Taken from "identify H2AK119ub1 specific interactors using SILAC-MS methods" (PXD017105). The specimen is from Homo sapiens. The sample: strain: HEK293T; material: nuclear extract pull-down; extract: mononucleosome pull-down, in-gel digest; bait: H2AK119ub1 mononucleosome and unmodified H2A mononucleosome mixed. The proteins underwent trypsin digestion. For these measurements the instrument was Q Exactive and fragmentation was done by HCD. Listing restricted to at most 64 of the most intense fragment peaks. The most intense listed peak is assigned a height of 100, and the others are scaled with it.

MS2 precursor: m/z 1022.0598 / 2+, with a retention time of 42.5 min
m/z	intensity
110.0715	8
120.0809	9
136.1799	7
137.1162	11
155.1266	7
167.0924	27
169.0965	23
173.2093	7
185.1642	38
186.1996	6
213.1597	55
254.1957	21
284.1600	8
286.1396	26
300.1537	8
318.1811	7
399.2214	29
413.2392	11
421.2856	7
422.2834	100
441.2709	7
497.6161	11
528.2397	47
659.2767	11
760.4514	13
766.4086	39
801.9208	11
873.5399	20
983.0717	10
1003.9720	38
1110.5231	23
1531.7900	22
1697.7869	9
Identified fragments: 155.1266 y1+ +K[+8.0142], 254.1957 y2+ +V, 422.2834 y4+ +PA, 760.4514 y7+ +SK[+8.0142]D, 873.5399 y8+ +I, 1531.7900 y15+, 766.4086 y15++, 801.9208 y16++ +A, 213.1597 b2+ +VL, 441.2709 b4+ +LD, 137.1162 y1-H2O+, 185.1642 a2+, 169.0965 internal AP, 300.1537 internal LDA, 413.2392 internal LLDA
Peptide call: VLLDAPC[+57.0215]SGTGVISK[+8.0142]DPAVK[+8.0142] [90%]
Modified residues: carbamidomethylation on C7, a heavy SILAC label on K15 and a heavy SILAC label on K20
Molecular formula: C76[13C]12H151N19[15N]4O29S
Calculated mass: 2042.1053 Da
Intensity explained: 57%
Bonds covered: 8 of 19
Organism: Homo sapiens
Observed mass: 2042.105 Da
Order not shown by the fragments: V1-L2, L3-D4, P6-V12, S14-D16, P17-A18